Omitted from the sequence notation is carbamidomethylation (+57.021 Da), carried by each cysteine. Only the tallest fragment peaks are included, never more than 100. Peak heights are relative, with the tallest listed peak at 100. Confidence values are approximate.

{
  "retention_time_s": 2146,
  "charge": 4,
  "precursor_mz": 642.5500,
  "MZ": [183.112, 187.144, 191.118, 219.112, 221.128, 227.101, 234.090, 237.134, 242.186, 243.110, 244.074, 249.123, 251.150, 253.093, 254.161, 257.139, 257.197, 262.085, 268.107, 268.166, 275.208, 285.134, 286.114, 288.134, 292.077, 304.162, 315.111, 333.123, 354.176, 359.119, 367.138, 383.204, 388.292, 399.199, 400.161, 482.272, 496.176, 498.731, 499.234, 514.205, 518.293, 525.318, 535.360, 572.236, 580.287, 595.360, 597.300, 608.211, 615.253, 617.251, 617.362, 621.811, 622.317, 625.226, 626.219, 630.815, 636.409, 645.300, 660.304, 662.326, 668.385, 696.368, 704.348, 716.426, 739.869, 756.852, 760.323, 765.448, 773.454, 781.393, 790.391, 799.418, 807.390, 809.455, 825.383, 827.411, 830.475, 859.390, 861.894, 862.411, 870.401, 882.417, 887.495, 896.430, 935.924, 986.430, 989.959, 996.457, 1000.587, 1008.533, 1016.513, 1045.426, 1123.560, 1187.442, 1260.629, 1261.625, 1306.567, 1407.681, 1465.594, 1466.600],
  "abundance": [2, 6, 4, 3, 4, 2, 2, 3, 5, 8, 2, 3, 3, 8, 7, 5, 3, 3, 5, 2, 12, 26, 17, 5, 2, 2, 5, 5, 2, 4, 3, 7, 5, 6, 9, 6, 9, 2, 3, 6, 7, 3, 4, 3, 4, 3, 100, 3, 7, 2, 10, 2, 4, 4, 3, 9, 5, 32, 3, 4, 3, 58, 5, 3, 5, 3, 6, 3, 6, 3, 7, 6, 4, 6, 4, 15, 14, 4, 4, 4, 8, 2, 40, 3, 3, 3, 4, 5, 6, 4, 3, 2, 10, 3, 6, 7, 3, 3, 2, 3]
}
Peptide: RPEVDVMCTAFHDNEETFLKK at M+1
ID confidence: very likely
Elemental formula: C111H172N30O36S2; Calculated mass: 2565.1992 Da; Bond coverage: 17 of 20; From protein: Albumin (ALB, P02768); Protein positions: 141-161; Protein's organism: Homo sapiens; Neutral mass: 2566.171 Da (M+1 peak); Order not fixed by the main ion series: R1-P2, N14-E15
Peak annotations: 191.118 [int(AF-CO)]; 219.112 [int(AF)]; 221.128 [int(TF-CO)]; 227.101 [int(PE)]; 234.090 [int(CT-CO)]; 237.134 [b2-NH3]; 242.186 [int(LK)]; 244.074 [int(CT-H2O)]; 249.123 [int(TF)]; 253.093 [int(HD)]; 254.161 [b2]; 257.139 [int(FH-CO)]; 257.197 [y2-H2O]; 262.085 [int(CT)]; 275.208 [y2]; 285.134 [int(FH)]; 292.077 [int(MC)]; 315.111 [int(CTA-H2O)]; 333.123 [int(CTA)]; 359.119 [int(DNE)]; 367.138 [int(HDN)]; 383.204 [b3]; 388.292 [y3]; 400.161 [int(FHD)]; 482.272 [b4]; 496.176 [int(HDNE)]; 514.205 [int(FHDN)]; 535.360 [y4]; 597.300 [b5]; 621.811 [y10-H2O++]; 622.317 [y10-H2O++ 13C]; 630.815 [y10++]; 636.409 [y5]; 696.368 [b6]; 704.348 [y11++]; 739.869 [y12++]; 765.448 [y6]; 781.393 [y13-H2O++]; 790.391 [y13++]; 799.418 [a7]; 827.411 [b7]; 861.894 [y14-NH3++]; 870.401 [y14++]; 935.924 [y15++]; 1008.533 [y8]; 1123.560 [y9]; 1260.629 [y10]; 1261.625 [y10 13C]; 1407.681 [y11]

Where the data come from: Sample: Homo sapiens. Recorded for this sample: material: lung tissue; clinical group: adjacent non-tumor lung; method: label-free LC-MS/MS, Q Exactive, basic reversed-phase fractionation; fraction: bRPLC fraction 12. Fragmentation = HCD.